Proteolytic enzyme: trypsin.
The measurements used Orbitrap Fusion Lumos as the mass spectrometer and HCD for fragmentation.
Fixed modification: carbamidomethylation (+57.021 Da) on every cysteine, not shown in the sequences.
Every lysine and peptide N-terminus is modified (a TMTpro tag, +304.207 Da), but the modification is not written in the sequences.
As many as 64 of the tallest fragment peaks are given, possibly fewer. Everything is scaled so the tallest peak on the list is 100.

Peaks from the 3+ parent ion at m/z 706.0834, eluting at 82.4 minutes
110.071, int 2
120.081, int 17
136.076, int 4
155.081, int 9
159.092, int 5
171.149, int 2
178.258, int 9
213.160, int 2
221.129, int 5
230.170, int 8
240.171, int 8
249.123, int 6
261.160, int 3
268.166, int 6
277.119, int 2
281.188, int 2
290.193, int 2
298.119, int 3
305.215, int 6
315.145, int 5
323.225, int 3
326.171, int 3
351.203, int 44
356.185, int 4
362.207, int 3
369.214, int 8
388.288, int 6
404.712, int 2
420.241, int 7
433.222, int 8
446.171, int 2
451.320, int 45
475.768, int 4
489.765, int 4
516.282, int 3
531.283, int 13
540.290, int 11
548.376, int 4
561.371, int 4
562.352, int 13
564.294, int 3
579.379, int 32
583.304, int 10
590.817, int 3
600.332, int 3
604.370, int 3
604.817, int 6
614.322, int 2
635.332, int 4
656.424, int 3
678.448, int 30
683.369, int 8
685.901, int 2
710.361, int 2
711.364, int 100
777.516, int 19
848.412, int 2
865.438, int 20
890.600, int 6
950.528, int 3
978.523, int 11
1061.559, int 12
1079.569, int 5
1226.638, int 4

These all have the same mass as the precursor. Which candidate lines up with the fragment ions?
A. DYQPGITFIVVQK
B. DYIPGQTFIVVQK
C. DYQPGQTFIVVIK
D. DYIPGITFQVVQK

A, namely DYQPGITFIVVQK. Count of matched b and y ions: 13 for A, 11 for B, 5 for C and 7 for D.

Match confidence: 99%
Fragment matches: 711.364 is b3; 451.320 is y1; 579.379 is y2; 678.448 is y3; 865.438 is b5; 777.516 is y4; 120.081 is immonium F; 562.352 is y2-NH3; 1061.559 is b7-H2O; 978.523 is b6; 583.304 is b2; 155.081 is int PG; 683.369 is a3; 369.214 is int PGIT; 420.241 is b1; 305.215 is whole tag; 249.123 is int TF; 890.600 is y5; 268.166 is int PGI; 1079.569 is b7; 221.129 is int TF-CO; 1226.638 is b8; 561.371 is y2-H2O; 136.076 is immonium Y; 362.207 is int ITF; 516.282 is int PGITF; 261.160 is int FI; 950.528 is a6; 290.193 is y2^2; 213.160 is int IV; 848.412 is b5-NH3